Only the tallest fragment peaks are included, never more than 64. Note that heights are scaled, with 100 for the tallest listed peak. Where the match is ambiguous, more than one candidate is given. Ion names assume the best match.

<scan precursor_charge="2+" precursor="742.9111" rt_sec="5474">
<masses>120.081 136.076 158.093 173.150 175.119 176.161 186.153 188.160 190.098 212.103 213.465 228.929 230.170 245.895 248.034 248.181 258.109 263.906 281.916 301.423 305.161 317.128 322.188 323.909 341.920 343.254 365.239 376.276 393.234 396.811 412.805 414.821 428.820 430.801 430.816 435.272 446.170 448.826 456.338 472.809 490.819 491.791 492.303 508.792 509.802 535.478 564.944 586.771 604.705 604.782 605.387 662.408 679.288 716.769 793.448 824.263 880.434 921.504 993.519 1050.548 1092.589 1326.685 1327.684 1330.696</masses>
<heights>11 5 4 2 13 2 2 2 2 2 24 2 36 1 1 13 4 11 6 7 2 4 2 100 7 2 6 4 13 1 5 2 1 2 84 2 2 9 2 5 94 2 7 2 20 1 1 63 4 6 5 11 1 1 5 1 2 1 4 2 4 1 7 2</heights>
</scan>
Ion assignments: y1 +R 175.119, y2 +F 322.188, y3 +L 435.272, y7 880.434, y8 +L 993.519, y9 +V 1092.589, b1 +[TMT6plex]-Y 393.234, b2 +V 492.303, b3 +L 605.387, b4 +G 662.408, b5 +M 793.448, b6 +Q 921.504, b7 +E 1050.548, y1-NH3 158.093, y2-NH3 305.161, a1 365.239, imm. F 120.081, imm. Y 136.076, tag ion 230.170
Putative peptide: [TMT6plex]-YVLGMQELFR
Probability correct: 0.99
Alternatives: none
Chemical formula: C66[13C]4H110N15[15N]O17S
Calculated mass: 1483.8060 Da
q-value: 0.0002
Protein match: THO complex subunit 3 (Thoc3, Q8VE80)
Location: 34-43
Organism: Mus musculus
Measured neutral mass: 1483.808 Da
Residues the ladder does not order: none

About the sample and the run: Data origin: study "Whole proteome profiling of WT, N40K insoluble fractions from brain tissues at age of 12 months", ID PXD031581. This sample is of Mus musculus origin. The sample: run type: fraction series; material: hippocampus; time: 12 months of age; extract: RIPA-insoluble fraction (8 M urea, 2% SDS); tmt mix: wild type and N40K transgenic; fraction: 35. Protein cleavage by trypsin. Fragmentation: HCD; instrument: Q Exactive HF.